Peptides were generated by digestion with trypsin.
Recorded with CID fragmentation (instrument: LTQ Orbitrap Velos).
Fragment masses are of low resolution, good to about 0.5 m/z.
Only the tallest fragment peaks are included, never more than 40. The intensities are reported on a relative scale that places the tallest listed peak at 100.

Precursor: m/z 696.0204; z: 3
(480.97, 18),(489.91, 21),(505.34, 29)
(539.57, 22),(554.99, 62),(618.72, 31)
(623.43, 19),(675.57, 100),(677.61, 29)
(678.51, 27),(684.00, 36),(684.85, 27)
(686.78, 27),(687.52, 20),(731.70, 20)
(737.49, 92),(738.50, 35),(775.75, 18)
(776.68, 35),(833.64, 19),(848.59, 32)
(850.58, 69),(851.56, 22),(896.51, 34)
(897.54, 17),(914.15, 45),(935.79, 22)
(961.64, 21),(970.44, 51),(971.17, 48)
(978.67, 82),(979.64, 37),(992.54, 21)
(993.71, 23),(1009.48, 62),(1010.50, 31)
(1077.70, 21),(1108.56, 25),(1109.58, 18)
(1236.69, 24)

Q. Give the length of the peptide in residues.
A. 17 amino acid residues.

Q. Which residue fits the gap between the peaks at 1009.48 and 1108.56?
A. The residue matching the gap of 99.08 is valine (V), residue mass 99.07.

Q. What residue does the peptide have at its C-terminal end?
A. K, lysine.

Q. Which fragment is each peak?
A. {"y8-H2O++": 480.97, "y8++": 489.91, "b8++": 505.34, "y9++": 539.57, "b9++": 554.99, "b10++": 618.72, "y5": 623.43, "b11++": 675.57, "y6": 737.49, "y6 13C": 738.50, "b13++": 775.75, "y7-NH3": 833.64, "b14-H2O++": 848.59, "y7": 850.58, "y7 13C": 851.56, "b7": 896.51, "b7 13C": 897.54, "b15++": 914.15, "b16-H2O++ or y8-NH3": 961.64, "b16++": 970.44, "y8": 978.67, "y8 13C": 979.64, "b8": 1009.48, "b8 13C": 1010.50, "y9": 1077.70, "b9": 1108.56, "b9 13C": 1109.58, "b10": 1236.69}

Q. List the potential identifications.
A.
1) VYM[+15.9949]ENNELVQINSYLLK (firm, 99%)

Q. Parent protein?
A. Alanine racemase (alr2, Q180W0), residues 369 to 385.

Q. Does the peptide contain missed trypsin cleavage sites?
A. Missed cleavages: none.

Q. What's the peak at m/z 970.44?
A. m/z 970.44 is labelled b16++, which refers to the first 16 residues (VYMENNELVQINSYLL), charge 2+.

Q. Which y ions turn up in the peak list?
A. y5, y6, y7, y8 and y9.